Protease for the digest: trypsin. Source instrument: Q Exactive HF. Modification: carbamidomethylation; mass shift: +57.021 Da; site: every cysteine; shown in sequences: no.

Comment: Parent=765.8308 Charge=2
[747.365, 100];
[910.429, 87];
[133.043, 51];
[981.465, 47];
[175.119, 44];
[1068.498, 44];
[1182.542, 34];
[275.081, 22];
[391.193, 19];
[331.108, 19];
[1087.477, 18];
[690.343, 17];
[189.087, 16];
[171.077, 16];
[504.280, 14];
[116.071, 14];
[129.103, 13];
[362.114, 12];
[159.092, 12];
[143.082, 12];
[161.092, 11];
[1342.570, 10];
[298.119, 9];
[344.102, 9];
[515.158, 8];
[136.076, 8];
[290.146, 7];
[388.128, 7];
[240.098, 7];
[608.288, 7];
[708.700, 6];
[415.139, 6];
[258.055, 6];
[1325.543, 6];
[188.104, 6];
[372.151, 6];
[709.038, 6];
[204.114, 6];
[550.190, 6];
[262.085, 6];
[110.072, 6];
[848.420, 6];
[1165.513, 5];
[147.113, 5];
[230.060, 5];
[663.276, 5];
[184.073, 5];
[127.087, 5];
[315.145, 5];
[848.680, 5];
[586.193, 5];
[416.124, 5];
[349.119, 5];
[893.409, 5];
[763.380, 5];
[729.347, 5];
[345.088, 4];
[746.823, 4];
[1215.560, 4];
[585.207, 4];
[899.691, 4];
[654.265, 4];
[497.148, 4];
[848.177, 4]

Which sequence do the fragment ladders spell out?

The precursor ion at m/z 765.8308 carries charge 2+, so its neutral mass is 1529.647 Da.

y ions, from the C-terminus, starting at water plus a proton (19.018):
y1 175.119: +156.101 = R
y2 290.146: +115.027 = D
y3 391.193: +101.047 = T
y4 504.280: +113.087 = L/I
y ion 690.343: +186.063 = a mass that would fit W, or A + D, or E + G
y ion 747.365: +57.022 = G
y ion 910.429: +163.064 = Y
y ion 981.465: +71.036 = A
y ion 1068.498: +87.033 = S
y ion 1182.542: +114.044 = N
y ion 1342.570: +160.028 = C(+57.02)
What remains between the final y ion and the whole peptide (MH+)? 188.08 = a mass that would fit S + T

The b series is read from the N-terminus and starts from a proton (1.007):
b2 189.087: +188.080 = a mass that would fit G + M, or S + T
b3 349.119: +160.032 = C(+57.02)
b5 550.190: +201.071 = a mass that would fit N + S

That gives (188.080 Da)CNSAYG(186.063 Da)LTDR; these steps do not settle the rest. L stands for leucine or isoleucine, which have the same mass.

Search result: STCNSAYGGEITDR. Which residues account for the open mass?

The gap of 188.080 is ST, calculated 188.080.
The gap of 186.063 is GE, calculated 186.064.
Peptide mass: 1529.642 Da (calculated).

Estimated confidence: secure
Peak identities:
- 175.119: y1
- 290.146: y2
- 391.193: y3
- 504.280: y4
- 690.343: y6
- 747.365: y7
- 910.429: y8
- 981.465: y9
- 1068.498: y10
- 1182.542: y11
- 1342.570: y12
- 189.087: b2
- 349.119: b3
- 550.190: b5
- 729.347: y7-H2O
- 893.409: y8-NH3
- 1165.513: y11-NH3
- 1325.543: y12-NH3
- 663.276: y12-NH3++
- 171.077: b2-H2O
- 331.108: b3-H2O
- 161.092: a2
- 262.085: internal TC
- 275.081: internal CN
- 344.102: internal CNS-H2O
- 362.114: internal CNS
- 133.043: imm(C(cam))
- 136.076: imm(Y)